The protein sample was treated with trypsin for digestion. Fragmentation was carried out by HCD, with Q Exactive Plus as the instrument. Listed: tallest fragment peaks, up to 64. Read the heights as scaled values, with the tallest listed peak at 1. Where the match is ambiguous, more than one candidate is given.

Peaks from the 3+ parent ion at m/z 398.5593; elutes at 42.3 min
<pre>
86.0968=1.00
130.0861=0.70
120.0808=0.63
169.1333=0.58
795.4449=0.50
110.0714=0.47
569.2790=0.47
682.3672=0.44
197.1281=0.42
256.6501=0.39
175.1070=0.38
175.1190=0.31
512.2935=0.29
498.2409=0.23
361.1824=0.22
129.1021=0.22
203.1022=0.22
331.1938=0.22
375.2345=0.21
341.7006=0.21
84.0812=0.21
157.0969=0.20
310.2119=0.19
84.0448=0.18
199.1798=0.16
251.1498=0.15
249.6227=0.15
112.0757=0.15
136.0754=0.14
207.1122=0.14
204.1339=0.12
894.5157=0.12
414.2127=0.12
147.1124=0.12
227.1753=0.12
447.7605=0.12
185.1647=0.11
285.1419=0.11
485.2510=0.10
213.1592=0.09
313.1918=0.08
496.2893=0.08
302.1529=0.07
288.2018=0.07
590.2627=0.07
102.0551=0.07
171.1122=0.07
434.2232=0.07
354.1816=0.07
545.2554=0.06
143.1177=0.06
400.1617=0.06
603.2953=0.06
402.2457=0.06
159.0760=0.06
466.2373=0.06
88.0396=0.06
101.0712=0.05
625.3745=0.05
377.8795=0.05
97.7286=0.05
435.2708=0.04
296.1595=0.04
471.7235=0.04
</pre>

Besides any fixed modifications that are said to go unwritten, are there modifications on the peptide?
Nope.

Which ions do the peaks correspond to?
86.0968 = Imm-L/I, 795.4449 = y7, 110.0714 = Imm-H, 569.2790 = y5, 682.3672 = y6, 175.1070 = a2, 175.1190 = y1, 498.2409 = y4, 361.1824 = y3, 203.1022 = b2, 331.1938 = y9^3, 310.2119 = internal PVL, 84.0448 = Imm-E-H2O, 249.6227 = y4^2, 894.5157 = y8, 447.7605 = y8^2, 285.1419 = y5^2, 496.2893 = y9^2, 102.0551 = Imm-E, 435.2708 = internal LLAH

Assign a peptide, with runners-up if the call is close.
TTPVLLAHGER - almost certain